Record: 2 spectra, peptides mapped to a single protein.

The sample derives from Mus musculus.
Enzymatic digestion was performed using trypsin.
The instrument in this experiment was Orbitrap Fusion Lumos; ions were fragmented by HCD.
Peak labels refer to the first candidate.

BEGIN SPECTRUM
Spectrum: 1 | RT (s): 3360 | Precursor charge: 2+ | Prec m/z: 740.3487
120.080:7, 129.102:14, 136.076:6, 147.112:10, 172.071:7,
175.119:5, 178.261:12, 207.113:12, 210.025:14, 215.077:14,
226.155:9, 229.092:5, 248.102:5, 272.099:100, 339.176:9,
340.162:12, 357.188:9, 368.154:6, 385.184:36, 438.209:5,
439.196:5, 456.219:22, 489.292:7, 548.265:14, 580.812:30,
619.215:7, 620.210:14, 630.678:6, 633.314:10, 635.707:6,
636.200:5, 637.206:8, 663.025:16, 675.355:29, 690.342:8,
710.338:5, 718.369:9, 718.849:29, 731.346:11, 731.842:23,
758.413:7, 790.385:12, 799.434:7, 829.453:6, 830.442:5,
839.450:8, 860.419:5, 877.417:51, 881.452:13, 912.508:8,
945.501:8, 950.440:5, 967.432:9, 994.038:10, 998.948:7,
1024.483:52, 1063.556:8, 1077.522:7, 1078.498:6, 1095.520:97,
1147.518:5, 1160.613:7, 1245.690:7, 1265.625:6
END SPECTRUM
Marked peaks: 272.099 [b(3)] | 1095.520 [y(9)] | 1024.483 [y(8)] | 877.417 [y(7)] | 385.184 [b(4)] | 675.355 [y(5)] | 731.842 [prec-NH3++] | 456.219 [b(5)] | 215.077 [b(2)] | 548.265 [y(9)++] | 129.102 [y(1)-H2O] | 790.385 [y(6)] | 731.346 [prec-H2O++] | 633.314 [y(11)++] | 147.112 [y(1)] | 357.188 [a(4)] | 690.342 [y(12)++] | 489.292 [y(3)] | 1077.522 [y(9)-H2O] | 120.080 [imm. F] | 172.071 [int(NG)] | 368.154 [b(4)-NH3] | 1265.625 [y(11)] | 1078.498 [y(9)-NH3] | 438.209 [b(5)-H2O] | 1147.518 [b(11)] | 439.196 [b(5)-NH3]
Putative peptide: [Carbamyl]-GNGIAFSDGERWK (confidence 85%)

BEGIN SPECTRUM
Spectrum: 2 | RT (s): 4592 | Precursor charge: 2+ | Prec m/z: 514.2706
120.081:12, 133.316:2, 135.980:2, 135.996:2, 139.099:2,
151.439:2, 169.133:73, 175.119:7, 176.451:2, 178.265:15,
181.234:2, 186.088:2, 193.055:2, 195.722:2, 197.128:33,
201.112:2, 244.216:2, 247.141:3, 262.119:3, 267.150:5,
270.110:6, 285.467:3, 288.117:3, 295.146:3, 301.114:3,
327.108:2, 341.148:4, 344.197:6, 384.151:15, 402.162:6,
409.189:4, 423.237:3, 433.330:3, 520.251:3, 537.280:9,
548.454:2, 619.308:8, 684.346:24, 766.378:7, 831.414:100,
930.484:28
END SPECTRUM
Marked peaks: 831.414 [y(6)] | 169.133 [a(2)] | 197.128 [b(2)] | 930.484 [y(7)] | 684.346 [y(5)] | 120.081 [imm. F] | 537.280 [y(4)] | 175.119 [y(1)] | 344.197 [b(3)] | 267.150 [int(FF-CO)] | 409.189 [int(FFN)] | 262.119 [int(FN)] | 423.237 [y(3)] | 520.251 [y(4)-NH3] | 295.146 [int(FF)]
Putative peptide: PVFFNFTR (confidence 99%)

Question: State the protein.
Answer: Cytochrome P450 2F2 (Cyp2f2, P33267).

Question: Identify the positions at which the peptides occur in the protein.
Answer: PVFFNFTR (102-109), GNGIAFSDGERWK (110-122).

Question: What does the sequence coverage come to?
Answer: Coverage 4% (21/491 residues).